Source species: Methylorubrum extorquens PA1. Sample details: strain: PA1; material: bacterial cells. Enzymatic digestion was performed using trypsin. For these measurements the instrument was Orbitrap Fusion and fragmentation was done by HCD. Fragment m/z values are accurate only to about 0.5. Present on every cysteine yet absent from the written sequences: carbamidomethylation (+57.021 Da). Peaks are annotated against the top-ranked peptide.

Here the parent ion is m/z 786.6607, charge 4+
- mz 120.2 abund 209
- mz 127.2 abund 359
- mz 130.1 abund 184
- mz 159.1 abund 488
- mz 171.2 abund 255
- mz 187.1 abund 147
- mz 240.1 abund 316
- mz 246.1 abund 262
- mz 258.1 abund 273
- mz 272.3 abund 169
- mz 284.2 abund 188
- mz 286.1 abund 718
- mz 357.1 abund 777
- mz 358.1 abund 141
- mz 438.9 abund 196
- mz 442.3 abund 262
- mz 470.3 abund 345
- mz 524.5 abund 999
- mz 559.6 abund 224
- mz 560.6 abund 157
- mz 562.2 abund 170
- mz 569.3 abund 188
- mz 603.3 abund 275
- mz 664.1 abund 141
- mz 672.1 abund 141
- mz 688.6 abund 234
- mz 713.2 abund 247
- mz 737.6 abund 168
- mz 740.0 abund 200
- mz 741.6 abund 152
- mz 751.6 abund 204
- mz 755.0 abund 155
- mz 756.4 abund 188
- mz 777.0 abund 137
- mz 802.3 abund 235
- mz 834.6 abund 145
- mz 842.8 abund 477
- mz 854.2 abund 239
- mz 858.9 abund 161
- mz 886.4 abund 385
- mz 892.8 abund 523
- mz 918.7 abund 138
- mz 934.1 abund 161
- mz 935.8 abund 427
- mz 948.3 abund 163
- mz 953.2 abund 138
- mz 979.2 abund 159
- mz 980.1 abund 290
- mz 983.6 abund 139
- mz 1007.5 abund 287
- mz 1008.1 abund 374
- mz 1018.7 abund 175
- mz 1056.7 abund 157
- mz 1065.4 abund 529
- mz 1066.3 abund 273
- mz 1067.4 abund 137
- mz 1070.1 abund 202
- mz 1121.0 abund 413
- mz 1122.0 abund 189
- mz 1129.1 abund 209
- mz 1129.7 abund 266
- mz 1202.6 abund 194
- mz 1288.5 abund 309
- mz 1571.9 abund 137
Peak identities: y2 +VK (246.1); y6 (603.3); y14++ (737.6); y15+++ +P (524.5); y16++ +I (842.8); y16+++ (562.2); y17++ +W (935.8); y18++ +S (979.2); y19++ +G (1007.5); y19+++ (672.1); y20++ +D (1065.4); y21++ +Q (1129.1); y22++ +F (1202.6); y22+++ (802.3); y24++ +GN (1288.5); b2 +VW (286.1); b3 +A (357.1); b4 +I (470.3); b5 +V (569.3); y1-NH3 (130.1); y15-H2O++ (777.0); a2 (258.1); imm. F (120.2); imm. W (159.1)
Best hit: VWAIVGNFQDGSWIPVVEKTEGKGGNEVK, 99%
Modifications: none | Elemental formula: C143H219N37O43 | Calculated mass: 3142.6087 Da | Bonds covered: 15 of 28 | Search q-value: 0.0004 | Observed mass: 3142.614 Da | Stretches of unproven order: V1-W2, G6-N7, V16-K23, G24-E27, V28-K29